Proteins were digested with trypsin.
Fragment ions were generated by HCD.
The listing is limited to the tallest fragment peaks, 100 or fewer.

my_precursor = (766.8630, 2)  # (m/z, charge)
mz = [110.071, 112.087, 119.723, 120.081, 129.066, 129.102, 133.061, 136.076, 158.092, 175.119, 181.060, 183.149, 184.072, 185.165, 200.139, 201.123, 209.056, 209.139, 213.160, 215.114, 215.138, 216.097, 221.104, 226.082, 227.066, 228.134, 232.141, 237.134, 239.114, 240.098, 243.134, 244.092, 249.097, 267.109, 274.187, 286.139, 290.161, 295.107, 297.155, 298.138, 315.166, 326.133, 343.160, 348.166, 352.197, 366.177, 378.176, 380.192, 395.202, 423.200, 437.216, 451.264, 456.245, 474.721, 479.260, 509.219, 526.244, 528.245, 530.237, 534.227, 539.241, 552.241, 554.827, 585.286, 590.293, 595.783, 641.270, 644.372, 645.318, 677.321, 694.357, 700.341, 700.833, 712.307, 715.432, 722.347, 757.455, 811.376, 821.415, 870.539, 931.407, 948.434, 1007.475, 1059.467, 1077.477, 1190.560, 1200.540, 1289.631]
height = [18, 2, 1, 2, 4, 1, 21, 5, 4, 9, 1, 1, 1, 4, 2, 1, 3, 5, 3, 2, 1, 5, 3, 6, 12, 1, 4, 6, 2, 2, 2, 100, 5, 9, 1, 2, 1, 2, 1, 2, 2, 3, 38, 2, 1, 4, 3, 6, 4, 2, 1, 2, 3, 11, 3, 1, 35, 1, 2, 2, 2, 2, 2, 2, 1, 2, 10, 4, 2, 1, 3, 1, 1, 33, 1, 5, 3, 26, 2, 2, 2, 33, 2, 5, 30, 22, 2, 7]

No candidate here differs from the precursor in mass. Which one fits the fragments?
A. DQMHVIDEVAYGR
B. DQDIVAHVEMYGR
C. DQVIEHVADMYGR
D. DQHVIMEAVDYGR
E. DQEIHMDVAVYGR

Candidate C, DQVIEHVADMYGR. In terms of matched b and y ions, the counts are 7 for A, 8 for B, 22 for C, 6 for D and 6 for E.

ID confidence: confident
Identified fragments:
ion	m/z
b2	244.09
b3	343.16
y4	526.24
y8	948.43
y6	712.31
y9	1077.48
y7	811.38
y10	1190.56
immonium H	110.07
b2-NH3	227.07
y8 2+	474.72
y5	641.27
int(EH)	267.11
y1	175.12
y11	1289.63
b2-H2O	226.08
int(IEH)	380.19
int(HV)	237.13
immonium Y	136.08
y9-H2O	1059.47
int(EH-H2O)	249.10
b6	722.35
int(HV-CO)	209.14
a2	216.10
y3	395.20
int(EHV)	366.18
int(VI-CO)	185.17
y2	232.14
y1-NH3	158.09
b4	456.25
y3-NH3	378.18
int(VIEH)	479.26
int(VI)	213.16
b3-NH3	326.13
int(HVAD)	423.20
y9-H2O 2+	530.24
y10 2+	595.78
b5	585.29
int(QV-CO)	200.14
b7	821.42
int(EH-CO)	239.11
y9 2+	539.24
b9	1007.48
immonium R-NH3	112.09
y2-NH3	215.11
int(EHV-H2O)	348.17
y8-NH3	931.41
y11 2+	645.32
int(IE)	243.13
a3	315.17
int(VAD)	286.14
y12-NH3 2+	700.83
int(IE-CO)	215.14
y12-H2O 2+	700.34
int(EHVA)	437.22
int(QV)	228.13
y4-NH3	509.22